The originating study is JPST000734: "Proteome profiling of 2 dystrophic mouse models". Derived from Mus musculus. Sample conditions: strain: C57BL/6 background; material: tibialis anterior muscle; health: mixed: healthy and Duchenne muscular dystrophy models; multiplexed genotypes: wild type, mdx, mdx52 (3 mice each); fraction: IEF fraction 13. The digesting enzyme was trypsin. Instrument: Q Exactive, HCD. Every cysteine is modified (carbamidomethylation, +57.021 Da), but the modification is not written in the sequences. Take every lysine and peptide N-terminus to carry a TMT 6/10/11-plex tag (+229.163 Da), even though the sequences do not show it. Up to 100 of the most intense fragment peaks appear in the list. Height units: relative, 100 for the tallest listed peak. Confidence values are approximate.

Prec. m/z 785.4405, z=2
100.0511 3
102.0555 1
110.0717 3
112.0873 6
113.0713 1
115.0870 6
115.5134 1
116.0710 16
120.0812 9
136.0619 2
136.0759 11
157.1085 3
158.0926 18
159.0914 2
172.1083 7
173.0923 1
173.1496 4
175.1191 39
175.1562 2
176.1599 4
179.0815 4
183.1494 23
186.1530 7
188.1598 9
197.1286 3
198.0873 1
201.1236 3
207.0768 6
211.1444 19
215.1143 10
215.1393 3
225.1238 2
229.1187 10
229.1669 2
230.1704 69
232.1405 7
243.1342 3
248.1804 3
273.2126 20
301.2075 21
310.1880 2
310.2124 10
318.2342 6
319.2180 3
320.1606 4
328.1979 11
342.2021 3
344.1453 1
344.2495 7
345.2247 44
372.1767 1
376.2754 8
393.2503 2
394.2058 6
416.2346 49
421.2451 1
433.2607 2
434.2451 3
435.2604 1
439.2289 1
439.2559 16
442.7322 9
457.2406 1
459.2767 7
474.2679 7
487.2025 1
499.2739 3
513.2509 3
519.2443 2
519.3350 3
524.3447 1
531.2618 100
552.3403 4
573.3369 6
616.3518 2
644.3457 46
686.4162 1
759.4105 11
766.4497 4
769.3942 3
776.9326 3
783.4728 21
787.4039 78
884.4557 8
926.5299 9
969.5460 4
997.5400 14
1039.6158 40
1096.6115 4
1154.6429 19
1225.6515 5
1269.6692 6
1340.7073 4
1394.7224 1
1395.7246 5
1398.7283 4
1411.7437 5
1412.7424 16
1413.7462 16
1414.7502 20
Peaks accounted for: imm. E 102.06, imm. R-NH3 112.09, y1-H2O 157.11, y1-NH3 158.09, y1 175.12, int PI-CO 183.15, int DL-CO 201.12, int PI 211.14, y2-NH3 215.11, int EL-CO 215.14, int EL-H2O 225.12, int DL 229.12, whole tag 230.17, y2 232.14, int EL 243.13, a1 273.21, b1 301.21, int PIV 310.21, y3-NH3 328.20, int IVE 342.20, int DDL 344.15, y3 345.22, int DLE[Methyl] 372.18, b2 416.23, int PIVE 439.26, y4-NH3 457.24, y4 474.27, int DDLE[Methyl] 487.20, b3-H2O 513.25, b3 531.26, int PIVEL 552.34, y5 573.34, a4 616.35, b4 644.35, y6 686.42, a5 759.41, y7-NH3 766.45, b5-H2O 769.39, parent-NH3++ 776.93, y7 783.47, b5 787.40, b6 884.46, y8 926.53, a7 969.55, b7 997.54, y9 1039.62, b8 1096.61, y10 1154.64, b9 1225.65, y11 1269.67
Rank 1: ADDLE[Methyl]PIVELGR (high)
Mass error: +3.3 ppm | Backbone bonds with an ion: 11 of 11 | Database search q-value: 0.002 | Measured neutral mass: 1568.866 Da